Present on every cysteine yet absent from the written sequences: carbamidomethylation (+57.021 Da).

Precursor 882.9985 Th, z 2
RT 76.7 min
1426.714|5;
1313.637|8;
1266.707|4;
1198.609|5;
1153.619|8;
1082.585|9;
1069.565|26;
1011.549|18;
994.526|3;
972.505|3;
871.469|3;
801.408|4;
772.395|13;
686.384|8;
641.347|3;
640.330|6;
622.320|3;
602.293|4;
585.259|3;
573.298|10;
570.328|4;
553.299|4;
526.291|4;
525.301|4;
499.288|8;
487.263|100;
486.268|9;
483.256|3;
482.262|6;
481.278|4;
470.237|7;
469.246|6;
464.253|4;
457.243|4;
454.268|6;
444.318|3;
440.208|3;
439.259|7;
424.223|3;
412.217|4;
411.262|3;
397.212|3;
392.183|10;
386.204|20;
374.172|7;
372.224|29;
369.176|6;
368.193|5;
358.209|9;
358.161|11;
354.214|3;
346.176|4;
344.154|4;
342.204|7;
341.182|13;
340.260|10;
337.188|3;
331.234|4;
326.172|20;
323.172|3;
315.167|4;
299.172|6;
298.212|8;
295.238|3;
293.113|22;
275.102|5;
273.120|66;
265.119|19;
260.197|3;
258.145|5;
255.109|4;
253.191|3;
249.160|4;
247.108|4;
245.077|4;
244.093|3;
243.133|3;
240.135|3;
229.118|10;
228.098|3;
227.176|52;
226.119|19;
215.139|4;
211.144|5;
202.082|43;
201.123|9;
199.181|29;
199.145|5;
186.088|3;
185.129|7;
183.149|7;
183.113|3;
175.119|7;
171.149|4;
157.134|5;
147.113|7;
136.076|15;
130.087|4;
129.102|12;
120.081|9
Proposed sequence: SNAILLAAPIDLSNPQK
Confidence in the match: 0.99
PTMs: none
Calculated mass: 1763.9781 Da
Mass error: +2.4 ppm
Share of listed intensity explained: 41%
Bonds covered: 13 of 16
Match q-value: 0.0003
Precursor neutral mass: 1763.982 Da
Identified fragments: y(1) = 147.113, y(3) = 372.224, y(4) = 486.268, y(5) = 573.298, y(6) = 686.384, y(7) = 801.408, y(9) = 1011.549, y(10) = 1082.585, y(11) = 1153.619, y(12) = 1266.707, b(2) = 202.082, b(3) = 273.120, b(4) = 386.204, b(5) = 499.288, y(1)-H2O = 129.102, y(1)-NH3 = 130.087, y(2)-NH3 = 258.145, y(3)-H2O = 354.214, y(4)-NH3 = 469.246, y(9)-NH3 = 994.526, b(3)-H2O = 255.109, b(4)-H2O = 368.193, b(4)-NH3 = 369.176, b(5)-H2O = 481.278, b(5)-NH3 = 482.262, a(4) = 358.209, internal-AAP = 240.135, internal-AIL = 298.212, internal-NAI = 299.172, internal-LSN = 315.167, internal-PID = 326.172, internal-ILL = 340.260, internal-IDL = 342.204, internal-APID = 397.212, internal-LSNP = 412.217, internal-PIDL = 439.259, internal-PIDLS = 526.291, internal-PIDLSN = 640.330

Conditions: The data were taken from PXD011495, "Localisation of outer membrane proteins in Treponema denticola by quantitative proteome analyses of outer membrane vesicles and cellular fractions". The sample was taken from Treponema denticola ATCC 35405. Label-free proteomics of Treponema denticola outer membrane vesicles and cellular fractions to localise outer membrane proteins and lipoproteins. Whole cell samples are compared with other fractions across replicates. The sample: strain: ATCC 35405. The protease here was trypsin. Fragmentation by HCD; spectra measured on Q Exactive.